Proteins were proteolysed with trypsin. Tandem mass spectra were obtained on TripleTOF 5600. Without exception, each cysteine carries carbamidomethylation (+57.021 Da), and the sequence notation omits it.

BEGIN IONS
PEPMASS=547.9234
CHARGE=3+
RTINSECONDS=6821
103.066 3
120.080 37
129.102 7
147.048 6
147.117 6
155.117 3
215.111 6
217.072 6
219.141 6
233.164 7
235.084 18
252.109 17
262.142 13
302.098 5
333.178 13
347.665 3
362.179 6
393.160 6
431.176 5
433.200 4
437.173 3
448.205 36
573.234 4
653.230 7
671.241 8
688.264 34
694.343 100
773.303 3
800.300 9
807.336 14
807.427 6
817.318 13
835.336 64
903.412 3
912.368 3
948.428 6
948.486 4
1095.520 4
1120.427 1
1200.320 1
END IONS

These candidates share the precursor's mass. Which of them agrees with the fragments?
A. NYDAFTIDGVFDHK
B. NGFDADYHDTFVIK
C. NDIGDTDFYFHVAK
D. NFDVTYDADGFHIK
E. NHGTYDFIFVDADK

Choice E, NHGTYDFIFVDADK. b and y ions matched to peaks: 0 for A, 0 for B, 0 for C, 0 for D and 10 for E.

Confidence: confident, 99%
Interpreted peaks:
y2	262.142
y3	333.178
y4	448.205
y6	694.343
y7	807.427
b2	252.109
b5	573.234
b6	688.264
b7	835.336
b8	948.428
y1-H2O	129.102
y4-NH3	431.176
b2-NH3	235.084
b6-NH3	671.241
b7-H2O	817.318
int. DAD	302.098
imm. F	120.080